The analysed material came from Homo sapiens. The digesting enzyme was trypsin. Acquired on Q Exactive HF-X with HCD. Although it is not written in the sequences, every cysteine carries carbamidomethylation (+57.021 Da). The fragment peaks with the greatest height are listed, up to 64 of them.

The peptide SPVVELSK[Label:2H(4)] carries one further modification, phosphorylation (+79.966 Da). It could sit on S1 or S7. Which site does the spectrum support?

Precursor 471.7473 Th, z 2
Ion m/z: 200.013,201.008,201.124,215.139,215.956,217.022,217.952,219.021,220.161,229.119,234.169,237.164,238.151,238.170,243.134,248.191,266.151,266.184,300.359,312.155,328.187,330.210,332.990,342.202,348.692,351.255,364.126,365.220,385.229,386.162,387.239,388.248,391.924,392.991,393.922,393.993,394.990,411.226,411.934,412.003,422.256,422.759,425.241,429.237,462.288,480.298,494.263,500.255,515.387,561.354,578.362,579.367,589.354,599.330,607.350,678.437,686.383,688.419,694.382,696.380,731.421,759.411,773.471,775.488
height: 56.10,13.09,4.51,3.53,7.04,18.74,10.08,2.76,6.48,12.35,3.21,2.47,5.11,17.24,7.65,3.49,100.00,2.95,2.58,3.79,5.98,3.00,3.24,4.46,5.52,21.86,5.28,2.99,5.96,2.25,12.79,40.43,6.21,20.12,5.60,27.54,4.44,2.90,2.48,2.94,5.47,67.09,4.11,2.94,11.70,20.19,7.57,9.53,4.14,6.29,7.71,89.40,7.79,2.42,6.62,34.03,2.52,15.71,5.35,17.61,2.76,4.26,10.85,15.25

Site: S1. Peptide: S[Phospho]PVVELSK[Label:2H(4)]. The fragment evidence, y7++ at 388.248, y5 at 579.367 and y6 at 678.437, agrees with S1 but not with S7.

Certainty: very strong
Fragment annotation: 238.17 -> y2 | 351.26 -> y3 | 480.30 -> y4 | 579.37 -> y5 | 678.44 -> y6 | 775.49 -> y7 | 388.25 -> y7++ | 364.13 -> b3 | 220.16 -> y2-H2O | 462.29 -> y4-H2O | 561.35 -> y5-H2O | 266.15 -> b3-H3PO4 | 365.22 -> b4-H3PO4 | 494.26 -> b5-H3PO4 | 607.35 -> b6-H3PO4 | 694.38 -> b7-H3PO4 | 422.76 -> precursor-H3PO4++ | 201.12 -> LS internal | 215.14 -> EL-CO internal | 229.12 -> VE internal | 243.13 -> EL internal | 328.19 -> VVE internal | 342.20 -> VEL internal | 425.24 -> PVVE internal | 429.24 -> VELS internal